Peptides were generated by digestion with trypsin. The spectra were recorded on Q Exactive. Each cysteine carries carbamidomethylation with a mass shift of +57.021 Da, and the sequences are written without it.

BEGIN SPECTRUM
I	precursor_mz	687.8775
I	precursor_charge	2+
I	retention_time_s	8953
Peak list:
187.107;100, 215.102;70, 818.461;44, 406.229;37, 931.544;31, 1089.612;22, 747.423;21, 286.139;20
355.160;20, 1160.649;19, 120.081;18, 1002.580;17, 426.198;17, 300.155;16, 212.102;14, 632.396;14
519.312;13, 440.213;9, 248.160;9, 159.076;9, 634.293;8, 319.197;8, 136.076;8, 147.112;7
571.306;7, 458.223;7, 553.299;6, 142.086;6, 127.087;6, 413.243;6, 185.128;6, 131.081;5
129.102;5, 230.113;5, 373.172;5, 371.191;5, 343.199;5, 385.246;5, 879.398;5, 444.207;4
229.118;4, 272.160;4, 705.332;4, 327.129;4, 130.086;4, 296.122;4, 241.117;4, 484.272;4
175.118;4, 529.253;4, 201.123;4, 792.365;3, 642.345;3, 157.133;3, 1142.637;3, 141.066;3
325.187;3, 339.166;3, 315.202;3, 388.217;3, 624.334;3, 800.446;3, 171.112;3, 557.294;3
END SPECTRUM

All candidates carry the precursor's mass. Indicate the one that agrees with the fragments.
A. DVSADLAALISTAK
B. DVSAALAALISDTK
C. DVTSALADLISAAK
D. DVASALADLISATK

The answer is D, DVASALADLISATK.

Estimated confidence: 99%
Labelled peaks: 147.112 -> y1, 248.160 -> y2, 319.197 -> y3, 406.229 -> y4, 519.312 -> y5, 632.396 -> y6, 747.423 -> y7, 818.461 -> y8, 931.544 -> y9, 1002.580 -> y10, 1089.612 -> y11, 1160.649 -> y12, 215.102 -> b2, 286.139 -> b3, 373.172 -> b4, 444.207 -> b5, 557.294 -> b6, 129.102 -> y1-H2O, 130.086 -> y1-NH3, 388.217 -> y4-H2O, 800.446 -> y8-H2O, 1142.637 -> y12-H2O, 355.160 -> b4-H2O, 426.198 -> b5-H2O, 187.107 -> a2, 131.081 -> internal-AS-CO, 141.066 -> internal-AS-H2O, 157.133 -> internal-AL-CO, 159.076 -> internal-AS, 171.112 -> internal-VA, 185.128 -> internal-AL, 201.123 -> internal-IS, 212.102 -> internal-ASA-H2O, 229.118 -> internal-DL, 230.113 -> internal-ASA, 272.160 -> internal-SAL, 300.155 -> internal-LAD, 343.199 -> internal-ASAL, 371.191 -> internal-ALAD, 385.246 -> internal-LISA